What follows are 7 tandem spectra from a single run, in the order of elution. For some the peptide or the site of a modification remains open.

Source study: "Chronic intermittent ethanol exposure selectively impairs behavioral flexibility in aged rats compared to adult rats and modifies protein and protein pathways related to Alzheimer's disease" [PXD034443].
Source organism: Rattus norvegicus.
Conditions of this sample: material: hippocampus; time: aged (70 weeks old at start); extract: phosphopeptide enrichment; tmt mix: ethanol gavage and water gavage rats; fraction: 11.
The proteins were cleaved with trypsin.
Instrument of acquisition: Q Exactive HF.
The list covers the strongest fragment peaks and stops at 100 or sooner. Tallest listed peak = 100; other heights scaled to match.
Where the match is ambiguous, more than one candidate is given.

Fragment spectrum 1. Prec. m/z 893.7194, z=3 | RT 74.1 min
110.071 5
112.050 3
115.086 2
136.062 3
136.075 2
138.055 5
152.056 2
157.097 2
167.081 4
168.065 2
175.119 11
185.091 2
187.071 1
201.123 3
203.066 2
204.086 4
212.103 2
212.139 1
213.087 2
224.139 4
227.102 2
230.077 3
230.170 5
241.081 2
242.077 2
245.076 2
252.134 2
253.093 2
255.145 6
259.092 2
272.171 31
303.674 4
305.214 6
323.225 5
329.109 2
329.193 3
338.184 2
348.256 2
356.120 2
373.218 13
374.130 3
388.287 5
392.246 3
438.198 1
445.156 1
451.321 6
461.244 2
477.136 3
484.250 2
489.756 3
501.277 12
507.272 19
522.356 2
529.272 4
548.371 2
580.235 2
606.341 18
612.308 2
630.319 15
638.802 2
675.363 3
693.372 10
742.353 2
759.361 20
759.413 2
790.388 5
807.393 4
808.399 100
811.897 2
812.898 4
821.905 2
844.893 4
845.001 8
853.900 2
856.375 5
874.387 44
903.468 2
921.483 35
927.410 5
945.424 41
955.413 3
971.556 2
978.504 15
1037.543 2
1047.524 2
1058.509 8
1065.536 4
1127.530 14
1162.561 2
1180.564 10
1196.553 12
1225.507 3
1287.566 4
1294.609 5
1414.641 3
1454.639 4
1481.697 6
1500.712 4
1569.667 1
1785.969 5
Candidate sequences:
- (tmtpro)-SDVSDIGSDNC(cam)S(ph)LADEEQTPR	0.99
Modified residues: a TMTpro tag on the N-terminus, carbamidomethylation on C11 and phosphorylation on S12
Calculated monoisotopic mass: 2678.1339 Da
Cleavages seen: 20 of 20
Residues the ladder does not order: none
Peak assignments: y1 = 175.119; int AD = 187.071; int SD = 203.066; int DN = 230.077; int EE-18 = 241.081; int DE = 245.076; y2-17 = 255.145; int EE = 259.092; y2 = 272.171; intact tag = 305.214; y3 = 373.218; int GSDN = 374.130; b1 = 392.246; int ADEE = 445.156; int SDNC(cam) = 477.136; y4-17 = 484.250; y4 = 501.277; b2 = 507.272; b3 = 606.341; y5-18 = 612.308; y5 = 630.319; b4-18 = 675.363; b4 = 693.372; y6 = 759.361; b5-18 = 790.388; b5 = 808.399; y7-18 = 856.375; y7 = 874.387; b6-18 = 903.468; b6 = 921.483; y8-18 = 927.410; y8 = 945.424; b7 = 978.504; a8 = 1037.543; b8-18 = 1047.524; y9 = 1058.509; b8 = 1065.536; y10-98 = 1127.530; b9-18 = 1162.561; b9 = 1180.564; y10 = 1225.507; y11-98 = 1287.566; b10 = 1294.609; b11 = 1454.639

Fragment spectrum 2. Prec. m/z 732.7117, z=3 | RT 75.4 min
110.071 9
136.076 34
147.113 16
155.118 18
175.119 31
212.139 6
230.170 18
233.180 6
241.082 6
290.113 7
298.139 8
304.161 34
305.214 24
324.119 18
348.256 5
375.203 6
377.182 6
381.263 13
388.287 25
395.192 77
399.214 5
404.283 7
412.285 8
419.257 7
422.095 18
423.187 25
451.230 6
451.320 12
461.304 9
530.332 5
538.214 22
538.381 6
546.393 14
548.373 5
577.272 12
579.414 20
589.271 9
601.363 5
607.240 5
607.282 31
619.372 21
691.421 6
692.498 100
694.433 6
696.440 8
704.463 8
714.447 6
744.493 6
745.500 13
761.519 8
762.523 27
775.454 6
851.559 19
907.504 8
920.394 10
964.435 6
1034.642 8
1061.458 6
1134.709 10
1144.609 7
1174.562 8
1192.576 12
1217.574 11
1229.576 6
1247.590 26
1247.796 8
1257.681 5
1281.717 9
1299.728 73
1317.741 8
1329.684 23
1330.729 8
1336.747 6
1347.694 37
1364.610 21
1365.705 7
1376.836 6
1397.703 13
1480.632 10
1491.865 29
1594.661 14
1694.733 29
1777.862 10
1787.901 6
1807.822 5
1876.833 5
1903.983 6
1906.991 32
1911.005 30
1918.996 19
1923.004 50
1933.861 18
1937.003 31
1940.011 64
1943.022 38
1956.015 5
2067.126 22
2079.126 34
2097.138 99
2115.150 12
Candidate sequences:
- (tmtpro)-NK(tmtpro)PSVLEDSS(ph)FER	0.50
- (tmtpro)-NK(tmtpro)PSVLEDS(ph)SFER	0.40
Localization is not certain.
Peak assignments under the best match: y1 = 175.119; y2 = 304.161; intact tag = 305.214; b1 = 419.257; y3 = 451.230; y5-98 = 607.282; b2 = 851.559; y8-98 = 964.435; b5 = 1134.709; y11-98 = 1247.590; b6 = 1247.796; b7 = 1376.836; b8 = 1491.865; y12 = 1777.862

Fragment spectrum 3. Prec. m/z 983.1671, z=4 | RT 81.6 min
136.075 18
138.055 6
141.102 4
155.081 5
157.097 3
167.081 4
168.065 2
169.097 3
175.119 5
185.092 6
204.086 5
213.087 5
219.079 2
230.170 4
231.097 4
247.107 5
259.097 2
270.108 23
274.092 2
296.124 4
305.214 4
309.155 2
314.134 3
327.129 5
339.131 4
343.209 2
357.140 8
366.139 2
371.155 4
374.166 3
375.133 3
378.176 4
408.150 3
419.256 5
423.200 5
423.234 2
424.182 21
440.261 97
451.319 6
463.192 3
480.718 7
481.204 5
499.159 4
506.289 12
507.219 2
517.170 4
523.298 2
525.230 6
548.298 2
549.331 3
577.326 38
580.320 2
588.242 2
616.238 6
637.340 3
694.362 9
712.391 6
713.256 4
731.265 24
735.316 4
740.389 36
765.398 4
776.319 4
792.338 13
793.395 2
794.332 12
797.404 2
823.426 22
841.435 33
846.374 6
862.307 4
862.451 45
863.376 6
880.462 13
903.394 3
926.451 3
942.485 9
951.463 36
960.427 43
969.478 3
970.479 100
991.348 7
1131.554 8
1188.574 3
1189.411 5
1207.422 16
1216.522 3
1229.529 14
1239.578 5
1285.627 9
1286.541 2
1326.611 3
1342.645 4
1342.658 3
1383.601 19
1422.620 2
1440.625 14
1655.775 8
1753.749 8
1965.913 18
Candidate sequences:
- (tmtpro)-NSAYTEPGDSC(cam)VDMETDPSEGPGPGDPAGGGT(ph)PPAR	0.99
Modified residues: a TMTpro tag on the N-terminus, carbamidomethylation on C11 and phosphorylation on T32
Calculated monoisotopic mass: 3928.6366 Da
Cleavages seen: 20 of 35
Residues the ladder does not order: P7-D9, C11-D17, P18-E20, P24-D26, G30-T32, P34-A35
Peak assignments: immonium Y = 136.075; int PA-28 = 141.102; int PG = 155.081; int PS-28 = 157.097; int PS-18 = 167.081; int PA = 169.097; y1 = 175.119; int PS = 185.092; int DP = 213.087; int TE = 231.097; int PGD = 270.108; int TDP-18 = 296.124; intact tag = 305.214; int GPGP = 309.155; int TDP = 314.134; int GPGD = 327.129; y3 = 343.209; int PGDS = 357.140; int PSEG = 371.155; int C(cam)VD = 375.133; b1 = 419.256; y4-17 = 423.234; int PGPGD = 424.182; y4 = 440.261; y10^2+ = 480.718; b2 = 506.289; int PGDSC(cam) = 517.170; y5-98 = 523.298; int PSEGPG = 525.230; a3 = 549.331; b3 = 577.326; y6-98 = 580.320; int PGDSC(cam)V = 616.238; y7-98 = 637.340; y8-98 = 694.362; a4 = 712.391; y7 = 735.316; b4 = 740.389; y9-98 = 765.398; y8 = 792.338; b5-18 = 823.426; b5 = 841.435; y10-98 = 862.451; y9 = 863.376; a6 = 942.485; y10 = 960.427; b6 = 970.479; y13-98 = 1131.554; y14-98 = 1188.574; y13 = 1229.529; b9 = 1239.578; y15-98 = 1285.627; y14 = 1286.541; b10 = 1326.611; y16-98 = 1342.645; y15 = 1383.601; y16-18 = 1422.620; y16 = 1440.625; y19-98 = 1655.775; y19 = 1753.749

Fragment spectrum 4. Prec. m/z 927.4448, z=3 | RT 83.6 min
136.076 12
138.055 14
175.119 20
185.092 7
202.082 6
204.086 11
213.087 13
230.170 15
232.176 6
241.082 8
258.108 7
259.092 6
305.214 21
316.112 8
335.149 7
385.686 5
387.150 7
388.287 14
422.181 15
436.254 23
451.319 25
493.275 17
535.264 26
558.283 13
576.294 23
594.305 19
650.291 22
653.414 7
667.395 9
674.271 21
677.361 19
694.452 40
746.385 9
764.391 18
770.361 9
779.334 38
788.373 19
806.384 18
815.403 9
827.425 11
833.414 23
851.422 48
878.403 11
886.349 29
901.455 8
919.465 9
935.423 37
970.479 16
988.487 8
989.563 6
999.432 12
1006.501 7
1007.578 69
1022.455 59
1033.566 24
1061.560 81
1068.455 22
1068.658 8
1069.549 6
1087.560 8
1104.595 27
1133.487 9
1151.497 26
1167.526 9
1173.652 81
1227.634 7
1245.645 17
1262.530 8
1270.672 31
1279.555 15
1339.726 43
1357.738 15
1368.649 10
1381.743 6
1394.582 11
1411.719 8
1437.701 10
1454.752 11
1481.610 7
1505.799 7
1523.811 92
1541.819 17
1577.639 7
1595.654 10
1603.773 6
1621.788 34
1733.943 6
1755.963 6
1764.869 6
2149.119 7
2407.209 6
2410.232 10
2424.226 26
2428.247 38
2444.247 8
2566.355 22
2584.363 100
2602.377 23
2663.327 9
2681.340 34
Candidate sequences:
- (tmtpro)-MGPSSSPIPS(ph)PSPS(ph)PTDSK(tmtpro)R	0.50
- (tmtpro)-MGPSSSPIPSPS(ph)PS(ph)PTDSK(tmtpro)R	0.45
Localization is not certain.
Peak assignments under the best match: y1 = 175.119; intact tag = 305.214; b1 = 436.254; b2 = 493.275; b4 = 677.361; y3 = 694.452; b5-18 = 746.385; b5 = 764.391; b6-18 = 833.414; b6 = 851.422; y6-18 = 989.563; y6 = 1007.578; a8 = 1033.566; b8 = 1061.560; y8-98 = 1173.652; b10-98 = 1227.634; y10-98 = 1357.738; b12-98 = 1411.719; y10-18 = 1437.701; y12-98 = 1621.788

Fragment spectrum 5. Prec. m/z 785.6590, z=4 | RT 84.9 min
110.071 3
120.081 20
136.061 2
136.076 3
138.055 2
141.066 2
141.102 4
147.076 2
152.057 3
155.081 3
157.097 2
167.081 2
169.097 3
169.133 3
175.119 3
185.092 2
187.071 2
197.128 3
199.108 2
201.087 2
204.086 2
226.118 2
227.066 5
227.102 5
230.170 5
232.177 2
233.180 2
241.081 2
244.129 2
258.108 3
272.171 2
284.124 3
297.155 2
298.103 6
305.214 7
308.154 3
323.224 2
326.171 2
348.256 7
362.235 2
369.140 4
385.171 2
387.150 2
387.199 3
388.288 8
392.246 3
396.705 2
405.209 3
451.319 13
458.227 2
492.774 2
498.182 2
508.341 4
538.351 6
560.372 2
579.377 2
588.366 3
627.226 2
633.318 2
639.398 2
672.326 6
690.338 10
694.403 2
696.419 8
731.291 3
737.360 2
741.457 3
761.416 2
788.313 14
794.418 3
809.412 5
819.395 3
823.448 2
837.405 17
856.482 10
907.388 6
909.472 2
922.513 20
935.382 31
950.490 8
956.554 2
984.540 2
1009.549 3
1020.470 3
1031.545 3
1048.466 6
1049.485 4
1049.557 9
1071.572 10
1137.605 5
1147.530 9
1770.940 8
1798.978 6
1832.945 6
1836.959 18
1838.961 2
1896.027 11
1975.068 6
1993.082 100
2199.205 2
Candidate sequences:
- (tmtpro)-GS(ph)SDGFIVPPNK(tmtpro)DGASPEGTSK(tmtpro)	0.55
- (tmtpro)-GSS(ph)DGFIVPPNK(tmtpro)DGASPEGTSK(tmtpro)	0.45
Localization is not certain.
Peak assignments under the best match: immonium F = 120.081; int SP-28 = 157.097; int SP-18 = 167.081; int VP-28 = 169.133; int SP = 185.092; int EG = 187.071; int VP = 197.128; int PE-28 = 199.108; int PE = 227.102; int PEG = 284.124; intact tag = 305.214; b1 = 362.235; int ASPE = 385.171; y1 = 451.319; y2 = 538.351; b4-98 = 633.318; y3 = 639.398; b5-98 = 690.338; y4 = 696.419; b4 = 731.291; int PPNK(tmtpro) = 741.457; b5 = 788.313; b6-98 = 837.405; int PPNK(tmtpro)D = 856.482; a6 = 907.388; y6 = 922.513; b6 = 935.382; b7-98 = 950.490; y7 = 1009.549; a7 = 1020.470; b7 = 1048.466; b8-98 = 1049.557; y9 = 1137.605; b8 = 1147.530; y12 = 1798.978; y13 = 1896.027; y14-18 = 1975.068; y14 = 1993.082

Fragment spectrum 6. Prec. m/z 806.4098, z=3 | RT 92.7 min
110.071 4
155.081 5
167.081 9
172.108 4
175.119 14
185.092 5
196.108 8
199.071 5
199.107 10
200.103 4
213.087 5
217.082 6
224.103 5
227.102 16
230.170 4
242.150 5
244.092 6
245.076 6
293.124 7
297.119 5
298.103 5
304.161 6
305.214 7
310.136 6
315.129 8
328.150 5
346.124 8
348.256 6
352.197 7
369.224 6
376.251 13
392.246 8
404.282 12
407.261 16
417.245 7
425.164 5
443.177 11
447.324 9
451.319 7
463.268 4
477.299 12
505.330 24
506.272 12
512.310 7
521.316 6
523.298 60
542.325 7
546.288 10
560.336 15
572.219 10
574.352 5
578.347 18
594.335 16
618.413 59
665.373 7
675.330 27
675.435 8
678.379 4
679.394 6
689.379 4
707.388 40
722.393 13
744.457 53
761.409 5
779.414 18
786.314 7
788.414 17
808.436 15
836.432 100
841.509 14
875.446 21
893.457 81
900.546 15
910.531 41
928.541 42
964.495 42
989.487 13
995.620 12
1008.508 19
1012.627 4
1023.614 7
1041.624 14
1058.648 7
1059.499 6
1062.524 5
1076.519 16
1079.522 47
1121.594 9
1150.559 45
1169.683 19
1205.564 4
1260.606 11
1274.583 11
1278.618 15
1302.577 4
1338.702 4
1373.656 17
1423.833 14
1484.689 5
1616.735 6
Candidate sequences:
- (tmtpro)-SIIGS(ph)PSLQADAGGGGAAPGPPR	0.99
Modified residues: a TMTpro tag on the N-terminus and phosphorylation on S5
Calculated monoisotopic mass: 2416.2072 Da
Cleavages seen: 17 of 22
Residues the ladder does not order: S5-L8, P19-G20
Peak assignments: int PG = 155.081; int PS-18 = 167.081; int QA-28 = 172.108; y1 = 175.119; int PS = 185.092; int QA = 200.103; int LQ = 242.150; int DAG = 244.092; intact tag = 305.214; int QAD = 315.129; y3-17 = 352.197; y3 = 369.224; b1 = 392.246; b2 = 505.330; y5-17 = 506.272; y5 = 523.298; y6 = 594.335; b3 = 618.413; y7 = 665.373; b4 = 675.435; y8 = 722.393; b5-98 = 744.457; y9 = 779.414; y10 = 836.432; b6-98 = 841.509; y11 = 893.457; b7-98 = 928.541; y12 = 964.495; b7-18 = 1008.508; b8-98 = 1041.624; y13 = 1079.522; b8-18 = 1121.594; y14 = 1150.559; b9-98 = 1169.683; y15-18 = 1260.606; y15 = 1278.618; b10 = 1338.702

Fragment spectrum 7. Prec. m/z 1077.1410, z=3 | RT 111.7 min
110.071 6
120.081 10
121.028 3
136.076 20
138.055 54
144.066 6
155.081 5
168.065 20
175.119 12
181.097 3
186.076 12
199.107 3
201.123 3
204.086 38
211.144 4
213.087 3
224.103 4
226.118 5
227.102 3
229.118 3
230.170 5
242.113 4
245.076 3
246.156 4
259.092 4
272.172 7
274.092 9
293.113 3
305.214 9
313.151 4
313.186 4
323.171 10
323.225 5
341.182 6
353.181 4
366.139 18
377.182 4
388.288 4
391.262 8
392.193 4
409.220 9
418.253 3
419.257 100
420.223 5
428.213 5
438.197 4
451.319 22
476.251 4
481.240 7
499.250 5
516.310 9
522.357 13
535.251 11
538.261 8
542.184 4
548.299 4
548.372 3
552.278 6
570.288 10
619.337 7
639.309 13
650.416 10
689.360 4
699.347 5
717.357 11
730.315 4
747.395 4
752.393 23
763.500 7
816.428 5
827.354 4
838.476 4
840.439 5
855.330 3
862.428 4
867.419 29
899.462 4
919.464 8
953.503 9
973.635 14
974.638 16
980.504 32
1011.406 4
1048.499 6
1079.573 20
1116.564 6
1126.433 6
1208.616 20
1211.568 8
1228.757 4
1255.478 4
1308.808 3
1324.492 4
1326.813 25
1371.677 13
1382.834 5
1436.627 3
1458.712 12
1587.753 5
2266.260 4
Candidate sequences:
- (tmtpro)-NPPPQDYES(ph)DDESYEVLDLTEYAR	0.90
- (tmtpro)-NPPPQDY(ph)ESDDESYEVLDLTEYAR	0.05
Localization is not certain.
Modified residues: a TMTpro tag on the N-terminus and phosphorylation on S9
Calculated monoisotopic mass: 3228.3985 Da
Cleavages seen: 18 of 23
Residues the ladder does not order: P3-Q5, E8-D11
Peak assignments under the best match: immonium Y = 136.076; y1 = 175.119; y2 = 246.156; intact tag = 305.214; int PPQ = 323.171; a1 = 391.262; y3-17 = 392.193; y3 = 409.220; b1 = 419.257; int PPPQ = 420.223; int PPQD = 438.197; b2 = 516.310; int PPPQD = 535.251; y4 = 538.261; y5 = 639.309; y6 = 752.393; b5 = 838.476; y7 = 867.419; b6 = 953.503; y8 = 980.504; y9 = 1079.573; b7 = 1116.564; y10 = 1208.616; y11 = 1371.677; y12 = 1458.712; y13 = 1587.753